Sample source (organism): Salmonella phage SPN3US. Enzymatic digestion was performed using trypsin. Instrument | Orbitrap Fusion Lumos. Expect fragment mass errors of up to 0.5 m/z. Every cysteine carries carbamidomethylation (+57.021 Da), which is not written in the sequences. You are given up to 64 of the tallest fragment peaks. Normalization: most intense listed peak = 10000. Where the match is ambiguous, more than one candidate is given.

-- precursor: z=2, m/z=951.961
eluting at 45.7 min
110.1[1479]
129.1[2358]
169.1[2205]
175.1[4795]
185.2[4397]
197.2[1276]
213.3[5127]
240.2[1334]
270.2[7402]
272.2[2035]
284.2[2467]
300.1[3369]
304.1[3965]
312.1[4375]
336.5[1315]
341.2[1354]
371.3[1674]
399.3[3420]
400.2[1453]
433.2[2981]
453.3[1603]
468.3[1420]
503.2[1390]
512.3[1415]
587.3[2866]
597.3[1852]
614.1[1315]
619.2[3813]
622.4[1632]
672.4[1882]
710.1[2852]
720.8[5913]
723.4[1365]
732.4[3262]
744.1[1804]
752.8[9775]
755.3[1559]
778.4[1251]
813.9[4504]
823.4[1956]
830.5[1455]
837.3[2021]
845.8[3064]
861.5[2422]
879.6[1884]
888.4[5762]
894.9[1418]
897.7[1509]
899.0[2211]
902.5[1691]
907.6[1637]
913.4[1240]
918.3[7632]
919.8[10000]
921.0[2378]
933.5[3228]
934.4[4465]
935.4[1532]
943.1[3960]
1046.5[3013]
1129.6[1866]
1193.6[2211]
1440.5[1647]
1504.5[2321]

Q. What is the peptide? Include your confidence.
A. {"VLGEPVDM(+15.99)KGEIGEEER": "99%"}

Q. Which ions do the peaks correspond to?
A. y13²⁺ at 752.8; y8 at 918.3; b3 at 270.2; b2 at 213.3; y1 at 175.1; a2 at 185.2; y2 at 304.1; p-H2O²⁺ at 943.1; y5 at 619.2; b4 at 399.3; y6 at 732.4; y15²⁺ at 845.8; y9 at 1046.5; y3 at 433.2; y7 at 861.5; y10 at 1193.6; y10²⁺ at 597.3; y16²⁺ at 902.5; a4 at 371.3; a5 at 468.3

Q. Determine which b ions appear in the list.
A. b2, b3 and b4.

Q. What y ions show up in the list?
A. y1, y2, y3, y5, y6, y7, y8, y9, y10, y13, y15 and y16.

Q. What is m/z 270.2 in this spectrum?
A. Assignment for m/z 270.2: b3, i.e. the first 3 residues (VLG), charge 1+.